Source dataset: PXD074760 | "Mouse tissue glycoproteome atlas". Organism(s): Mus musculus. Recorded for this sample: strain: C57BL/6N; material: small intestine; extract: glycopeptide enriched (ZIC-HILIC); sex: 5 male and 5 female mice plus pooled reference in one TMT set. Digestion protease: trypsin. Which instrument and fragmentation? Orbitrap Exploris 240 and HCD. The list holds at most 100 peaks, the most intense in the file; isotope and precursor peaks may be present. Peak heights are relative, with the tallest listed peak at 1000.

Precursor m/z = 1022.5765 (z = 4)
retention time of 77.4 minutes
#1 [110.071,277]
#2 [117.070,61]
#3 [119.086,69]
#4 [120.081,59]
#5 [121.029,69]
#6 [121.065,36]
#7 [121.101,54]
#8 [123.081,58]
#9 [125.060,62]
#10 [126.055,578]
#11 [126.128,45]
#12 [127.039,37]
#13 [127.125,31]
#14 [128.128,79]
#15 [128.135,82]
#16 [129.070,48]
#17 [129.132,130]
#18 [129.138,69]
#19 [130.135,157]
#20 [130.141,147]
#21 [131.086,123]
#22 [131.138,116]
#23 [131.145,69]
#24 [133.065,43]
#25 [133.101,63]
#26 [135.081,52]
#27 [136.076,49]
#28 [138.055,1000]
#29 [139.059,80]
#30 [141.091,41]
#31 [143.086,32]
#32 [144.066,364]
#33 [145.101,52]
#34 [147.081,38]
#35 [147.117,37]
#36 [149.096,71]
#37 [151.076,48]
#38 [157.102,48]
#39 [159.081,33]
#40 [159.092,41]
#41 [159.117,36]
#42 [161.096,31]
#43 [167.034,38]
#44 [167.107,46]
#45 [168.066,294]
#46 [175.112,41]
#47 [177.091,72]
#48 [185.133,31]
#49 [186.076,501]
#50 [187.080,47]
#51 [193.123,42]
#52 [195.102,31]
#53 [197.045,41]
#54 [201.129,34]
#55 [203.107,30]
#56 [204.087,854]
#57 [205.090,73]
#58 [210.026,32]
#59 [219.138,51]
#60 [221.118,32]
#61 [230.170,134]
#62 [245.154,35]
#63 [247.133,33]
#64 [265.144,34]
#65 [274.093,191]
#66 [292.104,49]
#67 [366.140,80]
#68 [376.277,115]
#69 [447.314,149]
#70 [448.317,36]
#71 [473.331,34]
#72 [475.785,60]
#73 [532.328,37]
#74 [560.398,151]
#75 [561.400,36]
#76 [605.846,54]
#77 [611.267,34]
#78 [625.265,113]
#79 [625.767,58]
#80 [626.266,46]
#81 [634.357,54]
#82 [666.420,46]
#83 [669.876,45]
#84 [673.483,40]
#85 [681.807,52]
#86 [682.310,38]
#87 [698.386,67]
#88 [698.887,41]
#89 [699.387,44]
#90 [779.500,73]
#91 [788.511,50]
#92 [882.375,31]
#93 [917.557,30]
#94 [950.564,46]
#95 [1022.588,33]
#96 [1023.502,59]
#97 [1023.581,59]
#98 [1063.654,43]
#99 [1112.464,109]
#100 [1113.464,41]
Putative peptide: (+229.16)-HVTVIGGGLM(+15.99)GAGIAQVAAATGHTVVLVDQTEDILAK(+229.16)
Confidence in the match: 90%
Other candidates: -
Molecular formula: C174[13C]8H306N46[15N]2O55S; Protein match: Hydroxyacyl-coenzyme A dehydrogenase, mitochondrial (Hadh, Q61425); Protein positions: 29-65; Organism: Mus musculus; Stretches of unproven order: H1-V4, I14-T31
Annotation:
m/z 376.277: y1
m/z 447.314: y2
m/z 560.398: y3
m/z 673.483: y4
m/z 788.511: y5
m/z 917.557: y6
m/z 666.420: b4
m/z 779.500: b5
m/z 950.564: b8
m/z 475.785: b8²⁺
m/z 1063.654: b9
m/z 532.328: b9²⁺
m/z 605.846: b10²⁺
m/z 634.357: b11²⁺
m/z 669.876: b12²⁺
m/z 698.386: b13²⁺
m/z 110.071: H immonium
m/z 230.170: whole tag
m/z 126.128: reporter
m/z 127.125: reporter
m/z 128.128: reporter
m/z 128.135: reporter
m/z 129.132: reporter
m/z 129.138: reporter
m/z 130.135: reporter
m/z 130.141: reporter
m/z 131.138: reporter
m/z 131.145: reporter
m/z 448.317: y2 isotope
m/z 561.400: y3 isotope
m/z 698.887: b13²⁺ isotope
m/z 699.387: b13²⁺ 2nd isotope